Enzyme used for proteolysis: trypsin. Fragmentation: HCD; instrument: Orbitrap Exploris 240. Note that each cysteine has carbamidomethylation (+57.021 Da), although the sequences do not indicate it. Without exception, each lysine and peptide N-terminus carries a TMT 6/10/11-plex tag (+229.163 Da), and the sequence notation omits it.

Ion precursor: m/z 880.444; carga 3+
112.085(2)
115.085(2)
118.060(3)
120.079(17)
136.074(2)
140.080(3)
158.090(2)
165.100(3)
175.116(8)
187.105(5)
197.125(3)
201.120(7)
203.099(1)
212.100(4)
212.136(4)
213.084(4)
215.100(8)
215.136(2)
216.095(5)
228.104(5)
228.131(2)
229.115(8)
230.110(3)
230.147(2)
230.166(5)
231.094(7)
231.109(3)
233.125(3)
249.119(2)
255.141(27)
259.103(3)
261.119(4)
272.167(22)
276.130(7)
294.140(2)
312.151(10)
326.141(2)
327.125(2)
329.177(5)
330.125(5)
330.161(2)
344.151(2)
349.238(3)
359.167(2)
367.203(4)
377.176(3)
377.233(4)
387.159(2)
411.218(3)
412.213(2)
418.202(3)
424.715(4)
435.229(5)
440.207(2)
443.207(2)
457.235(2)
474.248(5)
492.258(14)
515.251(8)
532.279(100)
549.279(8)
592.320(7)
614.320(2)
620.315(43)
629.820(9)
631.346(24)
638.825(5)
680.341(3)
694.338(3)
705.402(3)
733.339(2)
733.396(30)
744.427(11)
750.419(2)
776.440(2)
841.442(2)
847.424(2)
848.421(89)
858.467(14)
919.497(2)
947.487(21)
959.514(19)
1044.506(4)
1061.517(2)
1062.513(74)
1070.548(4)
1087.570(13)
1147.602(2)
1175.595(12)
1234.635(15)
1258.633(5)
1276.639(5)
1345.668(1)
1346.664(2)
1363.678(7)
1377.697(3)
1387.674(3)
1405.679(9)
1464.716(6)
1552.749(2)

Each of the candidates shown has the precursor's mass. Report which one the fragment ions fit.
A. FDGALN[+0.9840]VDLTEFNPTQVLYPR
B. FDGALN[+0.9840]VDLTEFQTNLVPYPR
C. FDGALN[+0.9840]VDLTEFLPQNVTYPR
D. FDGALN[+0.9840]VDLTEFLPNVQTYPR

Option B, FDGALN[+0.9840]VDLTEFQTNLVPYPR. Totals of matched b and y ions: 18 for A, 23 for B, 18 for C and 18 for D.

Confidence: 0.99
Peak assignments: R-NH3 immonium at 112.085; F immonium at 120.079; Y immonium at 136.074; y1-NH3 at 158.090; y1 at 175.116; N[+0.9840]V-CO internal at 187.105; VP internal at 197.125; LN[+0.9840]-CO internal at 201.120; TE-CO internal at 203.099; QT-H2O internal at 212.100; TE-H2O internal at 213.084; N[+0.9840]V internal at 215.100; LT internal at 215.136; TN internal at 216.095; NL internal at 228.131; LN[+0.9840] internal at 229.115; QT internal at 230.110; tag ion at 230.166; TE internal at 231.094; PY-CO internal at 233.125; y2-NH3 at 255.141; PY internal at 261.119; y2 at 272.167; FQ internal at 276.130; DLT-H2O internal at 312.151; QTN-H2O internal at 326.141; TNL internal at 329.177; N[+0.9840]VD internal at 330.125; DLT internal at 330.161; QTN internal at 344.151; a1 at 349.238; FQT-H2O internal at 359.167; FQT internal at 377.176; b1 at 377.233; y3-NH3 at 418.202; y3 at 435.229; LN[+0.9840]VD internal at 443.207; QTNL internal at 457.235; b2-H2O at 474.248; b2 at 492.258; y4-NH3 at 515.251; y4 at 532.279; b3 at 549.279; a4 at 592.320; y5-NH3 at 614.320; b4 at 620.315; y5 at 631.346; a5 at 705.402; b5 at 733.396; y6 at 744.427; y7-NH3 at 841.442; b6 at 848.421; y7 at 858.467; a7 at 919.497; b7 at 947.487; y8 at 959.514; b8-H2O at 1044.506; b8 at 1062.513; y9-NH3 at 1070.548; y9 at 1087.570; a9 at 1147.602; b9 at 1175.595; y10 at 1234.635; b10-H2O at 1258.633; b10 at 1276.639; y11-H2O at 1345.668; y11-H2O M+1 at 1346.664; y11 at 1363.678; b11-H2O at 1387.674; b11 at 1405.679; y12 at 1464.716; b12 at 1552.749